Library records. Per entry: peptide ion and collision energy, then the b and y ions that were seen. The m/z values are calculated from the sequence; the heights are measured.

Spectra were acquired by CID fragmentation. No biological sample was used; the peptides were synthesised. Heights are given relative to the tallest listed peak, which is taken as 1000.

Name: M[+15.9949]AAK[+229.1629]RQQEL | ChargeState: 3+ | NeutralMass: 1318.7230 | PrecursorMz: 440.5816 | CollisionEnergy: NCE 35
132.102=32 [y1]
219.080=75 [b2]
261.145=32 [y2]
290.117=32 [b3]
324.191=97 [b4^2+]
389.203=32 [y3]
402.242=118 [b5^2+]
466.271=107 [b6^2+]
515.814=140 [y6^2+]
517.262=32 [y4]
530.300=419 [b7^2+]
551.333=312 [y7^2+]
586.851=151 [y8^2+]
594.821=1000 [b8^2+]
673.363=43 [y5]

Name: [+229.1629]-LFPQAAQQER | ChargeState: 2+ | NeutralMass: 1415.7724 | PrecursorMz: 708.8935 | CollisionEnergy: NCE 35
343.254=310 [b1]
432.220=10 [y3]
464.236=20 [y8^2+]
490.323=400 [b2]
537.770=20 [y9^2+]
560.279=20 [y4]
587.375=10 [b3]
631.316=50 [y5]
702.353=30 [y6]
715.434=50 [b4]
786.471=100 [b5]
830.411=40 [y7]
857.508=130 [b6]
927.464=1000 [y8]
985.567=80 [b7]
1074.533=490 [y9]
1113.625=40 [b8]
1242.668=110 [b9]

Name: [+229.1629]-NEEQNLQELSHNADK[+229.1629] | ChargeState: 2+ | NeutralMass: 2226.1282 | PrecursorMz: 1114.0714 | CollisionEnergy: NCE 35
344.213=60 [b1]
376.276=860 [y1]
473.256=300 [b2]
491.303=190 [y2]
562.340=200 [y3]
602.298=270 [b3]
676.383=370 [y4]
730.357=190 [b4]
749.397=20 [y11^2+]
776.384=40 [b11^2+]
813.442=530 [y5]
833.405=60 [b12^2+]
844.400=380 [b5]
868.924=70 [b13^2+]
877.947=80 [y13^2+]
900.474=910 [y6]
926.437=270 [b14^2+]
942.468=100 [y14^2+]
957.484=560 [b6]
1013.558=840 [y7]
1085.542=670 [b7]
1142.600=390 [y8]
1214.585=810 [b8]
1270.659=250 [y9]
1327.669=770 [b9]
1383.743=190 [y10]
1414.701=350 [b10]
1497.786=230 [y11]
1551.760=170 [b11]
1625.844=160 [y12]
1665.803=200 [b12]
1736.840=210 [b13]
1754.887=190 [y13]
1851.867=1000 [b14]
1883.930=70 [y14]

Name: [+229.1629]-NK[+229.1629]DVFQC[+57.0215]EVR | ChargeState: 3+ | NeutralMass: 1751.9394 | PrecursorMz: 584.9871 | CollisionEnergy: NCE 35
175.119=50 [y1]
274.187=410 [y2]
344.213=20 [b1]
351.239=30 [b2^2+]
403.230=10 [y3]
408.753=1000 [b3^2+]
458.287=180 [b4^2+]
531.821=130 [b5^2+]
563.261=70 [y4]
595.850=200 [b6^2+]
675.866=140 [b7^2+]
691.319=40 [y5]
705.374=70 [y9^2+]
740.387=830 [b8^2+]
789.921=290 [b9^2+]
816.498=30 [b3]
838.388=70 [y6]
915.566=10 [b4]
937.456=240 [y7]
1052.483=20 [y8]
1062.635=20 [b5]

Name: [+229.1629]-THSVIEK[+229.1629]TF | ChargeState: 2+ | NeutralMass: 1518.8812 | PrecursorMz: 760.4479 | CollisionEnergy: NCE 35
331.218=340 [b1]
377.221=30 [y4^2+]
433.763=20 [y5^2+]
448.756=20 [b6^2+]
468.277=330 [b2]
483.297=20 [y6^2+]
526.813=10 [y7^2+]
555.309=420 [b3]
595.343=530 [y8^2+]
624.392=800 [y3]
627.385=890 [b7^2+]
654.377=610 [b4]
677.908=1000 [b8^2+]
753.434=370 [y4]
767.461=210 [b5]
866.518=860 [y5]
896.504=570 [b6]
965.587=510 [y6]
1052.619=930 [y7]
1189.678=700 [y8]

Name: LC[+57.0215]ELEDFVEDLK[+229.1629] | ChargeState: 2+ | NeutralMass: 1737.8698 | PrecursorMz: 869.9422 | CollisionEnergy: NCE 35
274.122=30 [b2]
376.276=450 [y1]
403.165=150 [b3]
489.360=330 [y2]
490.287=110 [y6^2+]
516.249=70 [b4]
604.387=400 [y3]
612.321=10 [y8^2+]
645.291=90 [b5]
668.864=10 [y9^2+]
733.429=1000 [y4]
760.318=110 [b6]
813.400=60 [y11^2+]
832.498=600 [y5]
907.387=150 [b7]
979.566=330 [y6]
1006.455=320 [b8]
1094.593=430 [y7]
1135.498=130 [b9]
1223.636=240 [y8]
1250.525=140 [b10]
1336.720=110 [y9]
1363.609=180 [b11]
1465.762=80 [y10]

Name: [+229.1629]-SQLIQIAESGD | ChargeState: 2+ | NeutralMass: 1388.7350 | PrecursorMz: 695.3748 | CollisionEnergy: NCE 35
278.098=216 [y3]
407.141=257 [y4]
445.261=27 [b2]
478.178=473 [y5]
558.345=243 [b3]
591.262=473 [y6]
671.429=662 [b4]
719.321=432 [y7]
799.488=581 [b5]
832.405=81 [y8]
912.572=1000 [b6]
945.489=27 [y9]
983.609=527 [b7]
1112.651=527 [b8]

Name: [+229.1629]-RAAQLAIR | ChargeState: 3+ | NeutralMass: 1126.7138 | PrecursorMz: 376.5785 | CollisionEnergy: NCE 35
175.119=460 [y1]
193.639=110 [b1^2+]
229.158=50 [b2^2+]
236.666=40 [y4^2+]
264.676=70 [b3^2+]
288.203=130 [y2]
300.695=30 [y5^2+]
328.706=210 [b4^2+]
336.214=30 [y6^2+]
359.240=560 [y3]
371.732=60 [y7^2+]
385.248=240 [b5^2+]
386.271=20 [b1]
420.766=1000 [b6^2+]
457.308=20 [b2]
472.324=360 [y4]
477.308=410 [b7^2+]
528.346=70 [b3]
600.383=50 [y5]
656.404=60 [b4]
671.420=40 [y6]
742.457=10 [y7]
840.525=90 [b6]

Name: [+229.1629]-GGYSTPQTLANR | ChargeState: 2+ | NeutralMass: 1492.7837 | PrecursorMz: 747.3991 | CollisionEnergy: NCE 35
287.192=103 [b1]
289.162=29 [y2]
344.213=132 [b2]
360.199=88 [y3]
473.283=74 [y4]
494.265=15 [y9^2+]
507.276=309 [b3]
574.331=118 [y5]
575.796=29 [y10^2+]
594.308=353 [b4]
604.307=15 [y11^2+]
695.356=1000 [b5]
702.389=44 [y6]
792.409=29 [b6]
799.442=838 [y7]
900.490=265 [y8]
920.468=221 [b7]
987.522=382 [y9]
1021.515=221 [b8]
1134.599=250 [b9]
1150.585=88 [y10]
1205.636=191 [b10]
1207.607=132 [y11]
1319.679=265 [b11]

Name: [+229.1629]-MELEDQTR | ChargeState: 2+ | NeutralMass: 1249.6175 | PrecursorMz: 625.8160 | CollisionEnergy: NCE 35
175.119=20 [y1]
276.167=40 [y2]
324.651=20 [y5^2+]
361.211=100 [b1]
381.193=10 [y6^2+]
404.225=610 [y3]
490.253=230 [b2]
519.252=220 [y4]
603.337=320 [b3]
648.295=50 [y5]
732.380=290 [b4]
761.379=150 [y6]
847.407=1000 [b5]
890.421=100 [y7]
975.465=130 [b6]
1076.513=210 [b7]

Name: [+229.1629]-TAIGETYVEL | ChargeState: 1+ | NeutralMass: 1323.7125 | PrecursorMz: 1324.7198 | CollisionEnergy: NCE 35
402.255=60 [b2]
515.339=190 [b3]
572.361=80 [b4]
701.403=370 [b5]
802.451=430 [b6]
965.514=710 [b7]
994.509=10 [y9]
1064.583=1000 [b8]
1193.625=1000 [b9]